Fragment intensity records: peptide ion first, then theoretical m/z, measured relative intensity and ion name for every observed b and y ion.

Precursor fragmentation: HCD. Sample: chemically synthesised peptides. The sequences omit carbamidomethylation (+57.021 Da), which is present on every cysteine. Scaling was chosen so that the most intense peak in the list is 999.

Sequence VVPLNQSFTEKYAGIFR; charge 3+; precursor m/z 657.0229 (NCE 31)
[175.119, 42] = y1
[199.144, 191] = b2
[322.187, 35] = y2
[427.748, 46] = y7²⁺
[492.293, 104] = y4
[542.793, 31] = y9²⁺
[563.330, 174] = y5
[616.327, 12] = y10²⁺
[659.843, 88] = y11²⁺
[723.872, 80] = y12²⁺
[726.393, 256] = y6
[780.894, 616] = y13²⁺
[837.436, 304] = y14²⁺
[854.488, 77] = y7
[885.962, 999] = y15²⁺
[983.531, 51] = y8
[1084.579, 70] = y9
[1231.647, 63] = y10
[1318.679, 73] = y11

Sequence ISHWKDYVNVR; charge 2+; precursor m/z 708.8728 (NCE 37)
[175.119, 267] = y1
[201.123, 17] = b2
[274.187, 57] = y2
[338.182, 558] = b3
[388.230, 83] = y3
[447.246, 25] = y7²⁺
[487.299, 89] = y4
[524.262, 52] = b4
[540.285, 49] = y8²⁺
[608.815, 226] = y9²⁺
[650.362, 886] = y5
[652.331, 109] = y10²⁺
[765.389, 634] = y6
[767.383, 10] = b6
[893.484, 999] = y7
[930.447, 12] = b7
[1029.515, 10] = b8
[1079.563, 942] = y8
[1216.622, 38] = y9
[1303.654, 16] = y10

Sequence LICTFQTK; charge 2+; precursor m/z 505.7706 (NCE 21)
[147.113, 76] = y1
[227.175, 466] = b2
[248.160, 29] = y2
[376.219, 12] = y3
[387.206, 106] = b3
[392.687, 220] = y6²⁺
[523.287, 54] = y4
[624.335, 159] = y5
[635.322, 18] = b5
[784.366, 999] = y6
[897.450, 54] = y7

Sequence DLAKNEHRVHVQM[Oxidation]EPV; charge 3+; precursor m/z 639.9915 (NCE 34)
[118.086, 37] = y1
[215.139, 999] = y2
[229.118, 98] = b2
[300.155, 18] = b3
[344.182, 7] = y3
[428.250, 6] = b4
[482.752, 17] = b8²⁺
[491.217, 5] = y4
[532.286, 13] = b9²⁺
[542.293, 20] = b5
[600.815, 190] = b10²⁺
[624.319, 3] = y10²⁺
[650.349, 146] = b11²⁺
[671.336, 36] = b6
[688.841, 11] = y11²⁺
[714.379, 176] = b12²⁺
[745.862, 3] = y12²⁺
[787.896, 70] = b13²⁺
[808.395, 10] = b7
[809.910, 5] = y13²⁺
[845.428, 12] = y14²⁺
[852.418, 102] = b14²⁺
[964.496, 12] = b8
[1063.564, 12] = b9
[1200.623, 12] = b10
[1299.692, 5] = b11

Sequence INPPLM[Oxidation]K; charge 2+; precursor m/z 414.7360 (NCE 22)
[147.113, 5] = y1
[228.134, 385] = b2
[252.646, 1] = y4²⁺
[294.148, 3] = y2
[301.173, 334] = y5²⁺
[325.187, 3] = b3
[358.194, 53] = y6²⁺
[407.232, 4] = y3
[504.285, 50] = y4
[601.338, 999] = y5
[682.359, 1] = b6
[715.381, 66] = y6

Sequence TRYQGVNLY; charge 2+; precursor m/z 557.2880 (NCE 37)
[182.081, 423] = y1
[258.156, 88] = b2
[275.143, 17] = b4²⁺
[295.165, 76] = y2
[303.653, 40] = b5²⁺
[353.188, 14] = b6²⁺
[409.208, 9] = y3
[421.219, 60] = b3
[466.751, 35] = b8²⁺
[549.278, 167] = b4
[606.299, 529] = b5
[705.368, 356] = b6
[819.411, 999] = b7
[932.495, 52] = b8

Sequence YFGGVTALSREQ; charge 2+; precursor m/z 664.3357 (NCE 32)
[147.076, 17] = y1
[276.119, 6] = y2
[311.139, 150] = b2
[368.160, 45] = b3
[425.182, 83] = b4
[432.220, 41] = y3
[519.252, 183] = y4
[524.250, 15] = b5
[582.804, 6] = y11²⁺
[625.298, 6] = b6
[632.336, 232] = y5
[696.335, 9] = b7
[703.373, 282] = y6
[804.421, 823] = y7
[809.419, 5] = b8
[903.489, 122] = y8
[960.511, 152] = y9
[1017.532, 999] = y10
[1052.552, 12] = b10
[1164.601, 112] = y11
[1181.595, 11] = b11